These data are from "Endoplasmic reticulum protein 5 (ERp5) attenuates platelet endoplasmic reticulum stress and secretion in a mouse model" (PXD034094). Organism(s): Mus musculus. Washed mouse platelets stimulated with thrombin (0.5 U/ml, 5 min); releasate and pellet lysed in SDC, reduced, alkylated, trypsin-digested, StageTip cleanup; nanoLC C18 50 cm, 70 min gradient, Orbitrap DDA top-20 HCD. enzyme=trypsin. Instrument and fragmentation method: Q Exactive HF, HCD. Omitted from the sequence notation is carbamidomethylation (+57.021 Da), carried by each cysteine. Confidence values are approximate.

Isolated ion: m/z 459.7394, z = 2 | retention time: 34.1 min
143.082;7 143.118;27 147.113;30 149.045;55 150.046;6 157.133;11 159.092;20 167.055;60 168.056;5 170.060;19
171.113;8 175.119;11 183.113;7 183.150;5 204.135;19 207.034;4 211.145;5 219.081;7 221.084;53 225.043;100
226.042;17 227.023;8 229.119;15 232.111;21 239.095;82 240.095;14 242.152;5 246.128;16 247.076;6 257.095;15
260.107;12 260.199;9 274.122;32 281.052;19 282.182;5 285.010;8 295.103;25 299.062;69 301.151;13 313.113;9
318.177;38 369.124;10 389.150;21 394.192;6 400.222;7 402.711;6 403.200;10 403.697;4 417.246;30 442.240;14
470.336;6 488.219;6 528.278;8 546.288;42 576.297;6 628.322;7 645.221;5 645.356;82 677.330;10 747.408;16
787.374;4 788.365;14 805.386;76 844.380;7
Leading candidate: ICVEVNGK
Confidence: 99%
Precursor mass error: +0.2 ppm | Explained intensity: 35% | Backbone bonds with an ion: 7 of 7 | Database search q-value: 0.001 | Protein match: Complement component C7 (C7, D3YXF5) | Position in protein: 805-812 | Protein's organism: Mus musculus | Observed mass: 917.464 Da
Matched peaks: 147.113 = y1+, 204.135 = y2+, 318.177 = y3+, 417.246 = y4+, 546.288 = y5+, 645.356 = y6+, 805.386 = y7+, 403.200 = y7++, 274.122 = b2+, 301.151 = y3-NH3+, 400.222 = y4-NH3+, 528.278 = y5-H2O+, 787.374 = y7-H2O+, 788.365 = y7-NH3+, 394.192 = y7-H2O++, 246.128 = a2+, 389.150 = internal CVE, 488.219 = internal CVEV